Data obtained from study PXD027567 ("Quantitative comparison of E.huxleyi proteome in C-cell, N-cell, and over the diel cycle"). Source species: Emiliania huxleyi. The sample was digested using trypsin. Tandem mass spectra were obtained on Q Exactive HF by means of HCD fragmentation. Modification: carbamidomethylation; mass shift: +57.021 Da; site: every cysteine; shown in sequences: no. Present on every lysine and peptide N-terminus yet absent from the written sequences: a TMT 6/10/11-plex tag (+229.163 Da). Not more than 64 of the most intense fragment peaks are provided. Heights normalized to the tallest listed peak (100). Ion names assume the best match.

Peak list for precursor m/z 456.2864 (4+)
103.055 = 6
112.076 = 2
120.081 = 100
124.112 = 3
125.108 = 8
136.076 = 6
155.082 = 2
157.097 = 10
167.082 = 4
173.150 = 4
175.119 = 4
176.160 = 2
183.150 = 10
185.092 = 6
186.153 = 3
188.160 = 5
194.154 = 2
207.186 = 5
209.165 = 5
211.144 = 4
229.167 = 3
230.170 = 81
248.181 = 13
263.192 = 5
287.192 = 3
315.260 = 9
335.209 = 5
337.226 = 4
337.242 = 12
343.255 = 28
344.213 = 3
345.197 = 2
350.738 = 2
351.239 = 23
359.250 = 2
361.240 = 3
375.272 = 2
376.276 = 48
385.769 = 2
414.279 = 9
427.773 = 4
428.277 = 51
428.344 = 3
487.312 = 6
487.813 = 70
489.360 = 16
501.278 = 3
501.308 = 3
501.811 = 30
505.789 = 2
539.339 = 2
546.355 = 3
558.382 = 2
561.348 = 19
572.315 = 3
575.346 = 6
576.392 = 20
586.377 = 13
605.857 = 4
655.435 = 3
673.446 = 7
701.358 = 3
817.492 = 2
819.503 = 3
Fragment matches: y1 +K at 376.276 | y2 +I at 489.360 | y3 +S at 576.392 | y4 +P at 673.446 | y4++ at 337.226 | b1 +G at 287.192 | b2 +G at 344.213 | b3++ +K at 351.239 | b5++ +PG at 428.277 | b6++ +F at 501.811 | b7++ +F at 575.346 | y1-NH3 at 359.250 | y3-H2O at 558.382 | y4-H2O at 655.435 | int PG at 155.082 | int PS-CO at 157.097 | int PS-H2O at 167.082 | int PS at 185.092 | Imm-F at 120.081 | tag ion at 230.170
Suggested sequence: GGKPGFFPSIK - very strong, 99%
PTMs: only the fixed ones
Monoisotopic mass: 1821.1121 Da
Matched intensity: 58%
Backbone bonds with an ion: 9 of 10
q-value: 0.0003
Protein match: Light harvesting protein (Lhcf24, R1DAV6)
Location: 164-174
Taxon: Emiliania huxleyi